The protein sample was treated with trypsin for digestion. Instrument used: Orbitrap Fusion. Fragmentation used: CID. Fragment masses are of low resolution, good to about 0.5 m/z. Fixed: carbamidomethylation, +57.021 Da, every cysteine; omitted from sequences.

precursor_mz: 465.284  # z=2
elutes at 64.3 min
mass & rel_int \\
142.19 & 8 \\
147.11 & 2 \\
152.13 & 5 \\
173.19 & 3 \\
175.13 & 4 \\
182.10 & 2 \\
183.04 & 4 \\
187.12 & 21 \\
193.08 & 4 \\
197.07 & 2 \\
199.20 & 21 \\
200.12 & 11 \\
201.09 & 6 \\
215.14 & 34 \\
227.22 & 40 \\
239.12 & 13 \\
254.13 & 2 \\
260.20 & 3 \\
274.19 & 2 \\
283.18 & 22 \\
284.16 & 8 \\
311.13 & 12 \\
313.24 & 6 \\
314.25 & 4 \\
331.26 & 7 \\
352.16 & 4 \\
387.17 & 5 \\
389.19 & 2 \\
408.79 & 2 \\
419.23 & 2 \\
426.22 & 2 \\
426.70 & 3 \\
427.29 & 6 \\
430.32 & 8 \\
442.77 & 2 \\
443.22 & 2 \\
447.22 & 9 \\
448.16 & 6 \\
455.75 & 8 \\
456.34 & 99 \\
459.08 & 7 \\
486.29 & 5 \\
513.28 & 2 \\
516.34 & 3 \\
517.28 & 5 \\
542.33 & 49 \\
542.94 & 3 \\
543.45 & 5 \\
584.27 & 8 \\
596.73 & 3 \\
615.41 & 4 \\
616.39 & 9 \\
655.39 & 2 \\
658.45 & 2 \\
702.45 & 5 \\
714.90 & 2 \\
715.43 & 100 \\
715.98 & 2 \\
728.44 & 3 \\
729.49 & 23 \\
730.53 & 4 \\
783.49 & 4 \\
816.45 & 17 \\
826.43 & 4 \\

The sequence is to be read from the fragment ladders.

The 2+ precursor ion, m/z 465.284, has neutral mass 928.553 Da.

Reading the y ions from the C-terminus, with water plus a proton (19.018) as the start:
y1 147.11: +128.09 = K/Q
y2 260.20: +113.09 = L/I
y3 331.26: +71.06 = A
y4 430.32: +99.06 = V
y6 658.45: +228.13 = a gap that may be D + L/I, or E + V, or M + P, or N + N (this step gives no order)
y7 715.43: +56.98 = G
y8 816.45: +101.02 = T
End of the y ladder to MH+: 113.11 = L/I

b-ion series, N-terminus onward, starting at 1.007 (a proton):
b2 215.14: +214.13 = a gap that may be D + V, or L/I + T (this step gives no order)
b4 387.17: +172.03 = a gap that may be A + T, or D + G (this step gives no order)
b? 783.49: +396.32 = an open gap
Gap between the last b ion and the whole peptide (MH+, less water): 128.06 = K/Q

Given the precursor mass, the b ion at 387.17 and the y ion at 658.45 break bonds that are 115.05 apart: D
Given the precursor mass, the b ion at 387.17 and the y ion at 430.32 break bonds that are 113.08 apart: L/I

The sequence assigned to this spectrum is LTGDLVALK, and its computed mass is 928.559 Da. These steps cannot tell L from I or K from Q.

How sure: 99%
Ions assigned: 147.11 = y1 +K, 260.20 = y2 +L, 331.26 = y3 +A, 430.32 = y4 +V, 658.45 = y6 +DL, 715.43 = y7 +G, 816.45 = y8 +T, 408.79 = y8(2+), 215.14 = b2 +LT, 387.17 = b4 +GD, 783.49 = b8, 313.24 = y3-18, 197.07 = b2-18, 254.13 = b3-18, 187.12 = a2, 456.34 = precursor-18(2+)